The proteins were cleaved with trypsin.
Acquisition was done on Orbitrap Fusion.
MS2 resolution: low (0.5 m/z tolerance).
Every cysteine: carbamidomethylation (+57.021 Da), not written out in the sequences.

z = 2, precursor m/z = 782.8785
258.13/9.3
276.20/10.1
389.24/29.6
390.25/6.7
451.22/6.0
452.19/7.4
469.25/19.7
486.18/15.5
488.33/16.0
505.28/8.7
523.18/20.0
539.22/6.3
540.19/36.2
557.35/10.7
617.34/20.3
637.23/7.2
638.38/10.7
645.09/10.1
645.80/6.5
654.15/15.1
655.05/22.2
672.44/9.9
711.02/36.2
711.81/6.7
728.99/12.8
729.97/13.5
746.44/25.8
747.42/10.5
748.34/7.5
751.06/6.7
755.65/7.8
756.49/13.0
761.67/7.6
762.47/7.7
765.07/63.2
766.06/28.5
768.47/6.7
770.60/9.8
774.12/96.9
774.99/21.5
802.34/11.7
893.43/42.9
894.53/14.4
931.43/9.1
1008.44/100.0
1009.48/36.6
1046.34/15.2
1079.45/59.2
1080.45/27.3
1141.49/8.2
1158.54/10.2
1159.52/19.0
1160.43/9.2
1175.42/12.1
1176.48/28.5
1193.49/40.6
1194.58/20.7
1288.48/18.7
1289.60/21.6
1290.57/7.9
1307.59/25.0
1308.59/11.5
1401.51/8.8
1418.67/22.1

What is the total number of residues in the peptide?
Residues: 14.

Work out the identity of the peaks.
| m/z | ion |
|---|---|
| 276.20 | y2 |
| 389.24 | y3 |
| 488.33 | y4 |
| 617.34 | y5 |
| 746.44 | y6 |
| 893.43 | y7 |
| 1008.44 | y8 |
| 1079.45 | y9 |
| 1193.49 | y10 |
| 1307.59 | y11 |
| 711.02 | y12^2+ |
| 258.13 | b3 |
| 486.18 | b5 |
| 557.35 | b6 |
| 1176.48 | b11 |
| 1289.60 | b12 |
| 1418.67 | b13 |
| 469.25 | b5-NH3 |
| 539.22 | b6-H2O |
| 802.34 | b8-NH3 |
| 931.43 | b9-NH3 |
| 1158.54 | b11-H2O |
| 1159.52 | b11-NH3 |
| 1401.51 | b13-NH3 |
| 540.19 | b6-NH3 or y9^2+ |
| 774.12 | precursor-H2O^2+ |
| 390.25 | y3 13C |
| 747.42 | y6 13C |
| 894.53 | y7 13C |
| 1009.48 | y8 13C |
| 1080.45 | y9 13C |
| 1160.43 | b11-NH3 13C |
| 1194.58 | y10 13C |
| 1308.59 | y11 13C |

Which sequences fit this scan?
GSLNNADFEEVLEK, very strong

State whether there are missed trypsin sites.
No missed sites.

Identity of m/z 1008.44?
m/z: 1008.44 | Ion: y8 | Description: the last 8 residues (DFEEVLEK), charge 1+